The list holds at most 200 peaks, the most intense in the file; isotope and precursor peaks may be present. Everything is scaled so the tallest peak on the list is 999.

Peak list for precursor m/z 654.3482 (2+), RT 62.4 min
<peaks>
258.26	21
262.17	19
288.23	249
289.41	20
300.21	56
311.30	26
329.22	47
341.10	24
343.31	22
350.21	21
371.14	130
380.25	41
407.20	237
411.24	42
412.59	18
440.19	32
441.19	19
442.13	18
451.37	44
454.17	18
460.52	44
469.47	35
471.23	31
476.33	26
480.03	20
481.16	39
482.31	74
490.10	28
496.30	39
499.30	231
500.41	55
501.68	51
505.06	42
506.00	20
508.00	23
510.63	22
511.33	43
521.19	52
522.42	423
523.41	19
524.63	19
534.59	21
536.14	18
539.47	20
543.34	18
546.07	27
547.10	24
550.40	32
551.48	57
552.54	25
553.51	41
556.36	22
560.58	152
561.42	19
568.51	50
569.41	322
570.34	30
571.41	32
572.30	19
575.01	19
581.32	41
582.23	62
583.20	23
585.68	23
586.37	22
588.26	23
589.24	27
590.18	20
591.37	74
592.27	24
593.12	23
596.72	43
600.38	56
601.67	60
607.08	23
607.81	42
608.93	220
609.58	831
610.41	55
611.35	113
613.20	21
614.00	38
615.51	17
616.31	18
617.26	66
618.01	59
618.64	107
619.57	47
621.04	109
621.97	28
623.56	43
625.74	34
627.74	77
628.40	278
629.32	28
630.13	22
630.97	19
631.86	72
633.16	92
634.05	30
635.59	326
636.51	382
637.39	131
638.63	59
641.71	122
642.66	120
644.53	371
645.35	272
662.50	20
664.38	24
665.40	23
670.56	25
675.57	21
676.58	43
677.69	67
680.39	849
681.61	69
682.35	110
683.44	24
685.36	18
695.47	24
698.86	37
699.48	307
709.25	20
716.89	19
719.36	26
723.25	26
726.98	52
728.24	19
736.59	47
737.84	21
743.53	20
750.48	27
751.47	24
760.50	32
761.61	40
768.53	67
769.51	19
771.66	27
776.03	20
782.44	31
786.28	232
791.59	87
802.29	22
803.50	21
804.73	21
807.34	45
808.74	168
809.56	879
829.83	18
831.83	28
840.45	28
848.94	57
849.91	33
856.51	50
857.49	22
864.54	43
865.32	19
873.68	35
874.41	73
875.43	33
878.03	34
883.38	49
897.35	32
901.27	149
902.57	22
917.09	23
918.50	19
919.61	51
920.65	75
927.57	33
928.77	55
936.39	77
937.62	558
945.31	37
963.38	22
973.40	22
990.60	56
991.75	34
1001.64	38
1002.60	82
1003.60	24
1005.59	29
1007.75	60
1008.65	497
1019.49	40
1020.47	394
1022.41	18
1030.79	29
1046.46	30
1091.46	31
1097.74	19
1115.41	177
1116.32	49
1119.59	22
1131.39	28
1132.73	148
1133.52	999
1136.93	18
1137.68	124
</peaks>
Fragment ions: 300.21: b3; 371.14: b4; 407.20: y3; 482.31: b5-NH3; 499.30: b5; 500.41: b5 M+1; 522.42: y4; 523.41: y4 M+1; 560.58: y10-H2O^2; 569.41: y10^2; 609.58: y5; 611.35: b6-NH3; 628.40: b6; 629.32: b6 M+1; 680.39: y6; 682.35: b7-NH3; 683.44: b7-NH3 M+1; 699.48: b7; 786.28: b8; 791.59: y7-H2O; 809.56: y7; 901.27: b9; 937.62: y8; 1008.65: y9; 1137.68: y10
Peptide candidates:
- GIEAQEASDLIR[Label:13C(6)]	0.99
Modifications: a heavy SILAC label on R12
Formula: C48[13C]6H92N16O21
Precursor mass error: -0.4 ppm
Bond coverage: 8 of 11
Protein's organism: Saccharomyces cerevisiae
Precursor neutral mass: 1306.682 Da
Order not shown by the fragments: G1-I2, L10-R12

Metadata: organism=Saccharomyces cerevisiae. Sample details: material: mother cells; treatment: alpha-factor synchronization; time: one cell cycle after G1 release; fraction: fraction 2. The digest was prepared with trypsin. Acquired on LTQ Orbitrap. Expect fragment mass errors of up to 0.5 m/z.